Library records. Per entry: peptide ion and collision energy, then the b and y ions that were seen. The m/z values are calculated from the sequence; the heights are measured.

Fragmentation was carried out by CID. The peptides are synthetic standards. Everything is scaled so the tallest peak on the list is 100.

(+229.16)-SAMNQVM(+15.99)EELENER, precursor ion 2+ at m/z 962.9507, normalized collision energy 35
    660.331|50 = y5
    761.381|50 = b5
    789.374|50 = y6
    860.450|100 = b6
    918.416|50 = y7

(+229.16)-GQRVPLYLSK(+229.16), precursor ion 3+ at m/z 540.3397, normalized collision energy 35
    286.179|49 = b3^2
    287.192|5 = b1
    288.700|2 = y3^2
    335.714|19 = b4^2
    376.276|54 = y1
    384.240|7 = b5^2
    415.250|7 = b2
    426.773|27 = y5^2
    440.782|26 = b6^2
    463.308|100 = y2
    475.300|13 = y6^2
    522.314|62 = b7^2
    524.834|10 = y7^2
    571.351|6 = b3
    576.392|61 = y3
    578.856|19 = b8^2
    602.884|2 = y8^2
    622.372|11 = b9^2
    666.914|9 = y9^2
    670.420|3 = b4
    739.455|43 = y4
    852.539|5 = y5
    880.557|6 = b6
    949.592|26 = y6
    1043.620|6 = b7
    1048.660|5 = y7
    1156.704|3 = b8
    1243.736|1 = b9

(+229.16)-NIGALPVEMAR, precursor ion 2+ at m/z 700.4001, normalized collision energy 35
    246.156|1 = y2
    344.213|51 = b1
    377.197|22 = y3
    457.297|30 = b2
    506.239|3 = y4
    514.319|23 = b3
    528.797|3 = y10^2
    585.356|100 = b4
    605.308|2 = y5
    702.360|1 = y6
    795.493|2 = b6
    815.444|17 = y7
    886.482|12 = y8
    894.561|12 = b7
    943.503|79 = y9
    1023.604|26 = b8
    1056.587|30 = y10
    1154.644|8 = b9
    1225.681|10 = b10

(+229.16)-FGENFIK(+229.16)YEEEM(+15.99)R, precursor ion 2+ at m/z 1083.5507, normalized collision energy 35
    322.154|10 = y2
    377.239|17 = b1
    434.260|7 = b2
    451.197|10 = y3
    563.303|54 = b3
    580.240|25 = y4
    647.882|8 = b7^2
    677.346|28 = b4
    709.282|8 = y5
    729.413|10 = b8^2
    745.382|3 = y9^2
    793.935|23 = b9^2
    802.403|28 = y10^2
    824.414|51 = b5
    858.456|25 = b10^2
    866.924|6 = y11^2
    872.345|31 = y6
    895.435|23 = y12^2
    922.977|41 = b11^2
    937.498|54 = b6
    996.495|45 = b12^2
    1229.603|27 = y7
    1294.756|68 = b7
    1342.687|14 = y8
    1457.819|25 = b8
    1489.756|10 = y9
    1586.862|77 = b9
    1603.799|20 = y10
    1715.905|54 = b10
    1732.841|3 = y11
    1789.863|18 = y12
    1844.947|100 = b11
    1991.983|17 = b12

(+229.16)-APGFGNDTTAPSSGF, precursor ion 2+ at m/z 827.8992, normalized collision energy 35
    301.207|4 = b1
    310.140|2 = y3
    494.225|71 = y5
    565.262|12 = y6
    602.350|2 = b4
    666.309|2 = y7
    767.357|1 = y8
    773.414|2 = b6
    888.441|2 = b7
    989.489|4 = b8
    1053.448|2 = y11
    1090.537|13 = b9
    1161.574|100 = b10
    1345.659|1 = b12
    1354.591|7 = y14

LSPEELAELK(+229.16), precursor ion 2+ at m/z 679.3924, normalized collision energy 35
    376.276|57 = y1
    401.765|2 = y5^2
    427.219|2 = b4
    489.360|33 = y2
    556.261|6 = b5
    579.334|100 = y8^2
    618.402|29 = y3
    622.850|5 = y9^2
    669.345|24 = b6
    689.440|24 = y4
    740.383|16 = b7
    802.524|9 = y5
    869.425|26 = b8
    931.566|4 = y6
    982.509|37 = b9
    1157.661|2 = y8

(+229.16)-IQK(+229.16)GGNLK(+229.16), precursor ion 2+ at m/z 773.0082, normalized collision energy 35
    343.254|24 = b1
    359.226|6 = y5^2
    376.276|100 = y1
    443.300|12 = b4^2
    471.313|7 = b2
    471.810|9 = b5^2
    489.360|43 = y2
    528.832|22 = b6^2
    537.855|3 = y6^2
    585.374|14 = b7^2
    601.885|82 = y7^2
    603.403|41 = y3
    660.424|94 = y4
    717.446|49 = y5
    828.571|10 = b3
    885.592|9 = b4
    942.614|67 = b5
    1056.657|26 = b6
    1074.703|1 = y6
    1169.741|39 = b7
    1202.762|21 = y7